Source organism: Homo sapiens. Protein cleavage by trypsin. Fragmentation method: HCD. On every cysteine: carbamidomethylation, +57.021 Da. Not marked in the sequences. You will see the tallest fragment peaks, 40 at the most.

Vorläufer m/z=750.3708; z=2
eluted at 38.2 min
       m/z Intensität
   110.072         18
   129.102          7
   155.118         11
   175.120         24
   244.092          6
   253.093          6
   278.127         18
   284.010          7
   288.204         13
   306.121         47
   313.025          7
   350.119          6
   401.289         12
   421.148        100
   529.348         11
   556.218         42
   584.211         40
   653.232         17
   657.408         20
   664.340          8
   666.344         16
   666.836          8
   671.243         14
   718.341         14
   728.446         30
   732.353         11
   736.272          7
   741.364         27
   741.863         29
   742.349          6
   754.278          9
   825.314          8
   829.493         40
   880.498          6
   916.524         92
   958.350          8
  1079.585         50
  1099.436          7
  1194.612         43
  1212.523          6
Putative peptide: [Gln->pyro-Glu]-QGHDYSTAQQLLR, very strong
Calculated monoisotopic mass: 1498.7165 Da; Intensity explained: 87%; Backbone bonds with an ion: 11 of 12; From protein: Tumor protein p73 (TP73, O15350); Position in protein: 550-562; Species: Homo sapiens; Observed mass: 1498.727 Da; Stretches of unproven order: Q1-G2
Ions assigned:
| m/z | ion |
|---|---|
| 421.15 | b4 |
| 916.52 | y8 |
| 1079.59 | y9 |
| 306.12 | b3 |
| 1194.61 | y10 |
| 556.22 | a5 |
| 584.21 | b5 |
| 829.49 | y7 |
| 728.45 | y6 |
| 741.86 | precursor-NH3 2+ |
| 741.36 | precursor-H2O 2+ |
| 175.12 | y1 |
| 657.41 | y5 |
| 278.13 | a3 |
| 110.07 | H immonium |
| 653.23 | b6-H2O |
| 666.34 | y11 2+ |
| 671.24 | b6 |
| 288.20 | y2 |
| 401.29 | y3 |
| 529.35 | y4 |
| 754.28 | b7-H2O |
| 825.31 | b8-H2O |
| 1099.44 | b10 |
| 1212.52 | b11 |
| 253.09 | int(HD) |